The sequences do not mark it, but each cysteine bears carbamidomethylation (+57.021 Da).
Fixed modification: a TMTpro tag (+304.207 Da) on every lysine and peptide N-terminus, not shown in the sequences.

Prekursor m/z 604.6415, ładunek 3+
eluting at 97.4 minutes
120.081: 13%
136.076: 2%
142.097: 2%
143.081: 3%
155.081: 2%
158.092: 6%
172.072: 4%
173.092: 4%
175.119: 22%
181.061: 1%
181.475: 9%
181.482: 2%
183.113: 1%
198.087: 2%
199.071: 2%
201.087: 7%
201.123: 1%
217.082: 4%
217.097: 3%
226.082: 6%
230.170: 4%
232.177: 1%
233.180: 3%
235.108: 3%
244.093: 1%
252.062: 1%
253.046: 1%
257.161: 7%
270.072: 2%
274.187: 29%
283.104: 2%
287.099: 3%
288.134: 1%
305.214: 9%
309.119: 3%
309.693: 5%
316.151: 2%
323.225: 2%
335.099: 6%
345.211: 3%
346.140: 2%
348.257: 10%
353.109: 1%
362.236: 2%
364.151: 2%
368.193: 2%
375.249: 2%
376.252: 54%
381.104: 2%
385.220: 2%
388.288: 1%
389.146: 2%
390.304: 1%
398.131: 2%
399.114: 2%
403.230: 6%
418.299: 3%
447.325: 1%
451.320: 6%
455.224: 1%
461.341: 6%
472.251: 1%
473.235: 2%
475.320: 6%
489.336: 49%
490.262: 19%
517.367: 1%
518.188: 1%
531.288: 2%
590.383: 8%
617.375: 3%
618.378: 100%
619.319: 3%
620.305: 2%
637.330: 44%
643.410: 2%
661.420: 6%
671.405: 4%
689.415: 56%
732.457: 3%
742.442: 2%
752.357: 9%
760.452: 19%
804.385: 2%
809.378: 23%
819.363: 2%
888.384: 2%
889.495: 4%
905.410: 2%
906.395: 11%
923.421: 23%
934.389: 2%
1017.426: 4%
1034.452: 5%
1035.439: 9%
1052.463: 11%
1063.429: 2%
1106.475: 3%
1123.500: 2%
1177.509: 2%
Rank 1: AIEAAENGDFSEVR, probability 0.99
Elemental formula: C71[13C]7H123N19[15N]2O28
Error: +0.3 ppm
Matched intensity: 85%
Bonds covered: 13 of 13
Taxon: Mus musculus
Precursor neutral mass: 1810.903 Da
Order taken from the database: none
Interpreted peaks: immonium F 120.081, internal-AA 143.081, y1-NH3 158.092, internal-NG 172.072, internal-EA-CO 173.092, y1 175.119, internal-SE-H2O 199.071, internal-EA 201.087, internal-SE 217.082, internal-FS-H2O 217.097, internal-EN-H2O 226.082, internal-FS 235.108, internal-EN 244.093, y2-NH3 257.161, y2 274.187, internal-NGD 287.099, intact tag 305.214, internal-SEV 316.151, internal-FSE-H2O 346.140, a1 348.257, internal-FSE 364.151, b1 376.252, y3-H2O 385.220, y3 403.230, a2 461.341, y4-H2O 472.251, y4-NH3 473.235, b2 489.336, y4 490.262, a3 590.383, b3 618.378, y5-H2O 619.319, y5-NH3 620.305, y5 637.330, a4 661.420, b4-H2O 671.405, b4 689.415, a5 732.457, b5-H2O 742.442, y6 752.357, b5 760.452, y7 809.378, b6 889.495, y8-H2O 905.410, y8-NH3 906.395, y8 923.421, y9-H2O 1034.452, y9-NH3 1035.439, y9 1052.463, y10-NH3 1106.475, y10 1123.500, y11-NH3 1177.509

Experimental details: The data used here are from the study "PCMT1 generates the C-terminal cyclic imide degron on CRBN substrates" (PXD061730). Organisms in this study: Homo sapiens and Mus musculus. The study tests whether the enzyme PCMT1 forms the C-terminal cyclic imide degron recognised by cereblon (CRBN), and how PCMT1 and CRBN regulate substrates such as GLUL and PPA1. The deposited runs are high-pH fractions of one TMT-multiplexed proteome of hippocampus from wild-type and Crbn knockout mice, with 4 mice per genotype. Sample conditions: run type: fraction series; material: hippocampus; tmt channels: wild type and Crbn knockout mice (4 each); fraction: 7. Enzyme used for proteolysis: trypsin. Data were collected with HCD fragmentation on Orbitrap Eclipse.